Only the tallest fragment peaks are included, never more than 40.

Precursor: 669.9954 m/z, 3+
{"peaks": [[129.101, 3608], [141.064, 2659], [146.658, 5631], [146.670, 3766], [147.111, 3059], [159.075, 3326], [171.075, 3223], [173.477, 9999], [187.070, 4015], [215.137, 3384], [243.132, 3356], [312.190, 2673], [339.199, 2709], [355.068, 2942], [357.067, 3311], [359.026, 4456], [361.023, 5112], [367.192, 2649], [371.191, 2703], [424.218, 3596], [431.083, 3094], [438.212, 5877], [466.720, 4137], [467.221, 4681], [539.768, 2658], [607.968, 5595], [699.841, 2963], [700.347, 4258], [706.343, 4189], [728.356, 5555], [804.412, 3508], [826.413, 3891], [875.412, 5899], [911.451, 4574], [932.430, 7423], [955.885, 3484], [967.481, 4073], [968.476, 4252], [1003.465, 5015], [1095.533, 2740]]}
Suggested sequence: GEP(+15.99)GPVGPQGLAGP(+15.99)SGEEGKR - possible, 40%
Observed mass: 2006.964 Da
Fragment ions: 875.412 -> y(8), 438.212 -> y(8)++, 932.430 -> y(9), 466.720 -> y(9)++, 1003.465 -> y(10), 699.841 -> y(14)++, 728.356 -> y(15)++, 826.413 -> y(17)++, 911.451 -> y(19)++, 607.968 -> y(19)+++, 187.070 -> b(2), 159.075 -> a(2), 367.192 -> internal-P(+15.99)GPV, 424.218 -> internal-P(+15.99)GPVG, 467.221 -> y(9)++ iso1, 700.347 -> y(14)++ iso1

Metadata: Sample organism: Labeo rohita. Conditions of this sample: material: intestine tissue; treatment: vehicle (PBS injection); time: 48 hours post infection. The digesting enzyme was trypsin. Mass spectrometer: Orbitrap Fusion. Fragmentation method: HCD.